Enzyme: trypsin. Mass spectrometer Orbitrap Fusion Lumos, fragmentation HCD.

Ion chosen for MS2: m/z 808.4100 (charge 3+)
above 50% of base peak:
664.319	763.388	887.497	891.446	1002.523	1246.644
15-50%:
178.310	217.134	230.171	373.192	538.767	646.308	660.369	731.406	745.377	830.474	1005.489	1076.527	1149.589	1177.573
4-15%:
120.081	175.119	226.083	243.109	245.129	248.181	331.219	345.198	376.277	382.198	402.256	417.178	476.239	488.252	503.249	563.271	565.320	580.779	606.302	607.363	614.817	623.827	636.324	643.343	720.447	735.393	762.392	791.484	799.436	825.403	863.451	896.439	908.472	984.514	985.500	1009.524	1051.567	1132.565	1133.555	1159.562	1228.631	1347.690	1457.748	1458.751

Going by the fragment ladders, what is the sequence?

Precursor m/z 808.4100, charge 3+, neutral mass 2422.208 Da.

y ladder as read from the C-terminus, with water plus a proton (19.018) as the base:
y1 175.119: +156.101 = R
y ion 660.369: +485.250 = a gap (residues unknown)
y ion 731.406: +71.037 = A
y ion 830.474: +99.068 = V
y ion 887.497: +57.023 = G
y ion 1002.523: +115.026 = tentatively D
y ion 1149.589: +147.066 = F
y ion 1246.644: +97.055 = P
y ion 1347.690: +101.046 = T
From the last y ion to the intact peptide (MH+): 1075.53 = a gap (residues unknown)

With a proton (1.007) as the starting point, the b ladder from the N-terminus reads:
b1 345.198: +344.191 = D with the terminal +229.16
b2 476.239: +131.041 = M
b3 563.271: +87.032 = S
b4 664.319: +101.048 = T
b5 763.388: +99.069 = V
b6 891.446: +128.058 = Q
b7 1005.489: +114.043 = N
b8 1076.527: +71.038 = A
b9 1177.573: +101.046 = T

That gives [+229.1629]-DMSTVQNATPF[115.026]GVA[485.250]R; these steps do not settle the rest.

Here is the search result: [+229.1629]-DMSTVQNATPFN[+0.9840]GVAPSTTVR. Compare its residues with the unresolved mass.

115.026 Da is N[+0.9840], whose residues add up to 115.027.
485.250 Da is PSTTV, whose residues add up to 485.249.
Whole peptide: calculated 2422.200 Da, measured 2422.208.

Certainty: 99%
Interpreted peaks: y1 (175.119); y6 (660.369); y7 (731.406); y8 (830.474); y9 (887.497); y10 (1002.523); y11 (1149.589); y12 (1246.644); y12++ (623.827); y13 (1347.690); b1 (345.198); b2 (476.239); b3 (563.271); b4 (664.319); b5 (763.388); b6 (891.446); b7 (1005.489); b8 (1076.527); b9 (1177.573); y6-NH3 (643.343); y10-H2O (984.514); y10-NH3 (985.500); y11-NH3 (1132.565); y12-H2O (1228.631); y12-H2O++ (614.817); b4-H2O (646.308); b5-H2O (745.377); b9-H2O (1159.562); a4 (636.324); a5 (735.393); a6 (863.451); int(PF-CO) (217.134); int(QN) (243.109); int(PF) (245.129); int(PFN[+0.9840]G) (417.178); Imm-F (120.081); tag ion (230.171)